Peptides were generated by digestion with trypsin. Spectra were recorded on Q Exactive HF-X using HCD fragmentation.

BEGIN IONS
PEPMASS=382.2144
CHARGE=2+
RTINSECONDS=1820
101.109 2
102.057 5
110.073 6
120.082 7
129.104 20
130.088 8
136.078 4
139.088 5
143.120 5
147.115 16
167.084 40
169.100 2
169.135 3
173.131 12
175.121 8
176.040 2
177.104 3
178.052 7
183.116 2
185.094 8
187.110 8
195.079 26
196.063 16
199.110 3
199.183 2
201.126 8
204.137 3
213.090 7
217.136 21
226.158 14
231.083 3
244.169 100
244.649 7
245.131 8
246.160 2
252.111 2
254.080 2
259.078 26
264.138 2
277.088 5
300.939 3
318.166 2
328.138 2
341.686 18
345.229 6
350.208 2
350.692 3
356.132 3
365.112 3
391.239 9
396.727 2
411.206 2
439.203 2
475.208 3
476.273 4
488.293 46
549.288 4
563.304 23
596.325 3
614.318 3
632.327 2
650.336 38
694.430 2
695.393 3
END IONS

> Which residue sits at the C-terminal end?
R (arginine).

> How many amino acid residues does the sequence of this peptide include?
Number of residues: 7.

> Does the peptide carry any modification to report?
The answer is no.

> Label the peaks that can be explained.
175.12 is y1; 246.16 is y2; 345.23 is y3; 476.27 is y4; 563.30 is y5; 650.34 is y6; 201.13 is b2; 632.33 is y6-H2O; 183.12 is b2-H2O; 173.13 is a2

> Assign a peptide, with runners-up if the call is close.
{"ISSMVAR": "99%"}

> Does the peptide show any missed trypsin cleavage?
Zero missed sites.

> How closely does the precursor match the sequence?
Theory gives m/z 382.2102; the error is then +11.0 ppm.